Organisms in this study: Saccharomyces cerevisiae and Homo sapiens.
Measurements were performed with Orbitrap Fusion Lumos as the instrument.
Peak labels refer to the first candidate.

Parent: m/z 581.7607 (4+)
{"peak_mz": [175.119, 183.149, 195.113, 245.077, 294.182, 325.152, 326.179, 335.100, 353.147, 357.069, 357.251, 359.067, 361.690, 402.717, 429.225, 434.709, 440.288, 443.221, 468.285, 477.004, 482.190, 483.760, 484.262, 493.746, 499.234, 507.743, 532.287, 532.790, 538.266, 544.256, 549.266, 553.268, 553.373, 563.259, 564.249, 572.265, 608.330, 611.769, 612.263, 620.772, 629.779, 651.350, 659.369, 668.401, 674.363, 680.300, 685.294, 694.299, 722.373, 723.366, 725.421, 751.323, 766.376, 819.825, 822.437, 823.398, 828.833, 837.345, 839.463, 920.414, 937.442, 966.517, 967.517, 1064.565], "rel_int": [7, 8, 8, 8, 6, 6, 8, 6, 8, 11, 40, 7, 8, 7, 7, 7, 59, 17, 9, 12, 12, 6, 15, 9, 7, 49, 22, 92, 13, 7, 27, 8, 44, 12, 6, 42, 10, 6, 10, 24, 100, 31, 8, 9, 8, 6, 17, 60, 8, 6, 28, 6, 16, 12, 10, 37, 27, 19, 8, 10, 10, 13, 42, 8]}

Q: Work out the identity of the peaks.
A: {"y3 +PIK": 357.251, "y4 +T[Phospho]": 538.266, "y5 +I": 651.350, "y5^2": 326.179, "y6 +D": 766.376, "y7 +G": 823.398, "y8 +N": 937.442, "b5": 608.330, "b6 +N": 722.373, "b6^2": 361.690, "b7^2 +Y": 443.221, "b8^2 +E": 507.743, "b9^2 +E": 572.265, "b10^2 +D": 629.779, "b11^2 +E": 694.299, "b12^2 +N": 751.323, "b14^2 +GD": 837.345, "y4-98": 440.288, "y5-98": 553.373, "y6-98": 668.401, "y7-98": 725.421, "y8-98": 839.463, "y8-17": 920.414, "b7-17^2": 434.709, "b8-17^2": 499.234, "b9-18^2": 563.259, "b10-18^2": 620.772, "b11-18^2": 685.294, "b14-17^2": 828.833, "ED internal": 245.077, "b6 M+1": 723.366}

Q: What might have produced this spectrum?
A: KRDHANYEEDENGDIT[Phospho]PIK
Reliability: 99%

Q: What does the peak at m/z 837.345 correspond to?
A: Ion b14^2 is the peak at m/z 837.345: the first 14 residues (KRDHANYEEDENGD), charge 2+.

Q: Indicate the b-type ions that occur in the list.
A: b5, b6, b7, b8, b9, b10, b11, b12 and b14.

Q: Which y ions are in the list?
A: y3, y4, y5, y6, y7 and y8.